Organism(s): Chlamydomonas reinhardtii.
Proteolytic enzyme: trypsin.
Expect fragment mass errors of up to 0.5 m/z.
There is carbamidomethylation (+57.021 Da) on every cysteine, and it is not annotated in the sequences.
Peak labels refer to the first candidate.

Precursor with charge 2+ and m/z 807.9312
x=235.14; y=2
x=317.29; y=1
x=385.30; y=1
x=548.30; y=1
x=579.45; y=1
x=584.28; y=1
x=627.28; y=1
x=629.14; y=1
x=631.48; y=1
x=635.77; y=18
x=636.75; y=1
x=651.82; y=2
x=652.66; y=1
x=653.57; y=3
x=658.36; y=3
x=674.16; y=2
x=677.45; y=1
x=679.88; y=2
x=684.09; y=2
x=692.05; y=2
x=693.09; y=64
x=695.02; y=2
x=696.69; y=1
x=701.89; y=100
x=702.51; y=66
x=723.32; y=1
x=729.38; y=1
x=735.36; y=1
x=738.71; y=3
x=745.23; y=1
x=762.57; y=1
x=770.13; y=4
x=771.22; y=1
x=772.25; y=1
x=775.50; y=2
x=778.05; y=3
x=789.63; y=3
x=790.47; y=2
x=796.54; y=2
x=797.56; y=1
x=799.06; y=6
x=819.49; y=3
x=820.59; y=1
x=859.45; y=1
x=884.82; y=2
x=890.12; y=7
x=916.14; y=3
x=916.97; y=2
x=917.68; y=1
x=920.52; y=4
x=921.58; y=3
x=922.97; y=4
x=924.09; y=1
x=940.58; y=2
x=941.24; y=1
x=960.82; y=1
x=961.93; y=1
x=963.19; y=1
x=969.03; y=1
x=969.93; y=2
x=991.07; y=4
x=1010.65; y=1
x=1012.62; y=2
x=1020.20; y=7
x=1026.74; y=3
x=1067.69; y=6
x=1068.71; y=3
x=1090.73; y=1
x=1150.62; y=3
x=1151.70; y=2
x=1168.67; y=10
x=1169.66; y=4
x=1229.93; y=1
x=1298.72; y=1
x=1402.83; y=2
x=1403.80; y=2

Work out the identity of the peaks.
| m/z | ion |
|---|---|
| 819.49 | y9 |
| 920.52 | y10 |
| 1067.69 | y11 |
| 1168.67 | y12 |
| 653.57 | y13 2+ |
| 1402.83 | y14 |
| 701.89 | y14 2+ |
| 796.54 | b7 |
| 1150.62 | y12-H2O |
| 693.09 | y14-H2O 2+ |
| 799.06 | precursor-H2O 2+ |
| 797.56 | b7 isotope |
| 820.59 | y9 isotope |
| 921.58 | y10 isotope |
| 1068.71 | y11 isotope |
| 1169.66 | y12 isotope |
| 1403.80 | y14 isotope |

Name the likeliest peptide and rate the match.
LVPHTFTGMSAGVAVK, near certain, 99%

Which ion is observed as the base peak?
The m/z 701.89 peak is y14 2+, meaning the last 14 residues (PHTFTGMSAGVAVK), charge 2+.